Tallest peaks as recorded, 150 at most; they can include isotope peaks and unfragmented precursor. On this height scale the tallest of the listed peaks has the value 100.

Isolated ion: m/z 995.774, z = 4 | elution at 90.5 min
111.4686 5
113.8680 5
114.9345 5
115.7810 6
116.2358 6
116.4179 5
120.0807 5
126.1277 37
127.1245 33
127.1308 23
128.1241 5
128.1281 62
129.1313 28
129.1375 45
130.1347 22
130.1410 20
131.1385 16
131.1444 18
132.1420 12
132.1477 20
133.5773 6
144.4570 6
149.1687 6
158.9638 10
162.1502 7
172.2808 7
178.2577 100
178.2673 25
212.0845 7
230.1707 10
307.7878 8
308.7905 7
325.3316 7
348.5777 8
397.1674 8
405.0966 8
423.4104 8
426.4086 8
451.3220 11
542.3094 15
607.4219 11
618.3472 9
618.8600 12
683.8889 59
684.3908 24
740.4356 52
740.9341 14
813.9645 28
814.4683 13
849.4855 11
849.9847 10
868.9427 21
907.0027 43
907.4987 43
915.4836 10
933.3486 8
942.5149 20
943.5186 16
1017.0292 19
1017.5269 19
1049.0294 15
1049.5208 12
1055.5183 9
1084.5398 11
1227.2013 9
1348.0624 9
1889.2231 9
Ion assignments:
607.42	y2 +K(tmtpro)R
542.31	y6^2
1049.03	y17^2
1084.54	y18^2 +A
683.89	b6^2
740.44	b7^2 +L
813.96	b8^2 +F
849.49	b9^2 +A
907.00	b10^2 +D
942.51	b11^2 +A
1017.03	y17-64^2
120.08	imm F
126.13	reporter ion
127.12	reporter ion
127.13	reporter ion
128.12	reporter ion
128.13	reporter ion
129.13	reporter ion
129.14	reporter ion
130.13	reporter ion
130.14	reporter ion
131.14	reporter ion
131.14	reporter ion
132.14	reporter ion
132.15	reporter ion
684.39	b6^2 M+1
740.93	b7^2 M+1
814.47	b8^2 M+1
849.98	b9^2 M+1
907.50	b10^2 M+1
1017.53	y17-64^2 M+1
Candidate: (tmtpro)-K(tmtpro)EELEELFADAPSLGAEAGDTDM(ox)SIEK(tmtpro)R
Confidence in the match: 0.90
Molecular formula: C153[13C]21H282N36[15N]6O60S
Cleavages seen: 8 of 27
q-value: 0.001
Protein match: Spectrin beta chain, erythrocytic (Sptb, P15508)
Location: 1424-1451
Order taken from the database: K1-E6, P12-D22, M23-E26, K27-R28

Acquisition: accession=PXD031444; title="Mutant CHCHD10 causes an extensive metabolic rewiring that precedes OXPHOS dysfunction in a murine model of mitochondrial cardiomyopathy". Source species: Mus musculus. Conditions of this sample: material: heart. Digestion of the proteins employed trypsin. The instrument in this experiment was Orbitrap Fusion Lumos; ions were fragmented by HCD.